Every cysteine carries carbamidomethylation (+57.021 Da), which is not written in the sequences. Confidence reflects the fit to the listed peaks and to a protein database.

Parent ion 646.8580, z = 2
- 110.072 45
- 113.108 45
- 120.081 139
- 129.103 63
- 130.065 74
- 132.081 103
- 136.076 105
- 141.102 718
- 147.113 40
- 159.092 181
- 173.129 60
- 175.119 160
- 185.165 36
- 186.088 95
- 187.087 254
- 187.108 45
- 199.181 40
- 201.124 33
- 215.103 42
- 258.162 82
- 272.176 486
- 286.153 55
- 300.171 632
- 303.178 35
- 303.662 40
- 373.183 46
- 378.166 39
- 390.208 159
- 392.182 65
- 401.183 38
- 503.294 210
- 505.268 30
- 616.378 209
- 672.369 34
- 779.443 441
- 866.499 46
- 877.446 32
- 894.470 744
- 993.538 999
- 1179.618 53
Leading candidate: LWVDYLLSQR
Probability: 0.99
Runners-up: -
Molecular formula: C61H93N15O16 | Precursor error: +6.9 ppm | Cleavages seen: 9 of 9
Peak labels: 175.119 -> y1 | 303.178 -> y2 | 390.208 -> y3 | 503.294 -> y4 | 616.378 -> y5 | 779.443 -> y6 | 894.470 -> y7 | 993.538 -> y8 | 1179.618 -> y9 | 300.171 -> b2 | 286.153 -> y2-NH3 | 373.183 -> y3-NH3 | 877.446 -> y7-NH3 | 272.176 -> a2 | 173.129 -> internal LS-CO | 187.108 -> internal VD-CO | 201.124 -> internal LS | 215.103 -> internal VD | 378.166 -> internal VDY | 392.182 -> internal DYL | 401.183 -> internal WVD | 505.268 -> internal DYLL | 136.076 -> immonium Y | 159.092 -> immonium W

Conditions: The analysed material came from Burkholderia sp. H5.7(2011). Digestion of the proteins employed trypsin. Analysis was carried out on Q Exactive.